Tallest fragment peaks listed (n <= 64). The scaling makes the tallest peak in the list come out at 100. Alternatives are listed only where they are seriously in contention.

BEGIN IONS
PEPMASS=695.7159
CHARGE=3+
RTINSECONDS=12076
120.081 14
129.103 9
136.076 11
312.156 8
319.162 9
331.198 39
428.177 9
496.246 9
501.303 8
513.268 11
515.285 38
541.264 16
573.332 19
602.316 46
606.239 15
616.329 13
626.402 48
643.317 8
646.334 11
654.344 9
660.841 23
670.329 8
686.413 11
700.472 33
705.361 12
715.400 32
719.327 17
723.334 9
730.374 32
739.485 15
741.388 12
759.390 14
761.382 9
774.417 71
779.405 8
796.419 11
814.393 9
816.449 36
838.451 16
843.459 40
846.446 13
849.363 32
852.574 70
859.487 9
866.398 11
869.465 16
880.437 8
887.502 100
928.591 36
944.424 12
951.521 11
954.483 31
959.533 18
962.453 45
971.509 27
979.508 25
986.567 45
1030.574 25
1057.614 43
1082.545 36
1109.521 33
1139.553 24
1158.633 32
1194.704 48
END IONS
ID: KPSNFSLLVQQLNDGLPSK [0.99]
Modifications: none | Molecular formula: C93H153N25O29 | Bond coverage: 9 of 18 | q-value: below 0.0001 | Protein: Protein phosphatase 2C domain-containing protein (BN1205_039880, B6KP57) | Residues: 278-296 | Observed mass: 2084.126 Da | Order not fixed by the main ion series: K1-L7, G15-L16, P17-K19
Marked peaks: {"y(3)": 331.198, "y(5)": 501.303, "y(6)": 616.329, "y(7)": 730.374, "y(8)": 843.459, "y(9)": 971.509, "b(7)": 774.417, "b(8)": 887.502, "b(9)": 986.567, "y(1)-H2O": 129.103, "y(9)-NH3": 954.483, "y(10)-NH3": 1082.545, "b(6)-H2O": 643.317, "b(16)-NH3^2": 869.465, "F immonium": 120.081}

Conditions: The study's record names Homo sapiens and Toxoplasma gondii RH. Proteolytic enzyme: trypsin. The mass spectrometer was Q Exactive HF.